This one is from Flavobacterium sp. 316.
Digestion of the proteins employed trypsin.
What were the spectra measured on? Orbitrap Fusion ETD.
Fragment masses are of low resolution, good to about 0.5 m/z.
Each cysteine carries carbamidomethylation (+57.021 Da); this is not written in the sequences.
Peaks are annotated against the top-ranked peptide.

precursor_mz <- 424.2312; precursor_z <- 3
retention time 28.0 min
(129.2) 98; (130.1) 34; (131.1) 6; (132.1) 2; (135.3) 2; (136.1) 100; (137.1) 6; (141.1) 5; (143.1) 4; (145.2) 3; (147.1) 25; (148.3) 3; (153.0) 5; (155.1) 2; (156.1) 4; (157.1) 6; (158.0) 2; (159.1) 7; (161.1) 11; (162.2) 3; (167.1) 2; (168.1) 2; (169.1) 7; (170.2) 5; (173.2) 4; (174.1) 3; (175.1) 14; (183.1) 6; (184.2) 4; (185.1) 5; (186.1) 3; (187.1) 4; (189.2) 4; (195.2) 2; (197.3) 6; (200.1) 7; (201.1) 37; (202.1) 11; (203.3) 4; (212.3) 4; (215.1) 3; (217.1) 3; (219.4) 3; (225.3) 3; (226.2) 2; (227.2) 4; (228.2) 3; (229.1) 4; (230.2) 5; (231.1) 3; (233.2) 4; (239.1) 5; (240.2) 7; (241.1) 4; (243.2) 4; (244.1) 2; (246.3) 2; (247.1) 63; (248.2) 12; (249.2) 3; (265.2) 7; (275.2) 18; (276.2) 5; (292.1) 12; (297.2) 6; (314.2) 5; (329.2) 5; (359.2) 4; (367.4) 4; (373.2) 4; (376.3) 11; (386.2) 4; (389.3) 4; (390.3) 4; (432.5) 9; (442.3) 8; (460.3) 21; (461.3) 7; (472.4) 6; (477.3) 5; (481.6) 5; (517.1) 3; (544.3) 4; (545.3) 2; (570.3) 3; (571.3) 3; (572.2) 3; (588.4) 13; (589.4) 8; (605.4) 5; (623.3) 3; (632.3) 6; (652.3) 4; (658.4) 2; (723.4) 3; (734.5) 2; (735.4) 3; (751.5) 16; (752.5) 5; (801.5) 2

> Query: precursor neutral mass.
1269.672 Da, where the mass equals 3 times (m/z − 1.00728).

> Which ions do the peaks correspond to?
y1 147.1, y2 275.2, y4 460.3, y5 588.4, y6 751.5, y6^2 376.3, y7^2 432.5, y1-H2O 129.2, y4-H2O 442.3, imm. Y 136.1, y4 13C 461.3, y6 13C 752.5

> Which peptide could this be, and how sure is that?
EYNIYKGQKK (almost certain)

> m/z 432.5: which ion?
m/z 432.5 is identified as y7^2, representing the last 7 residues (IYKGQKK), charge 2+.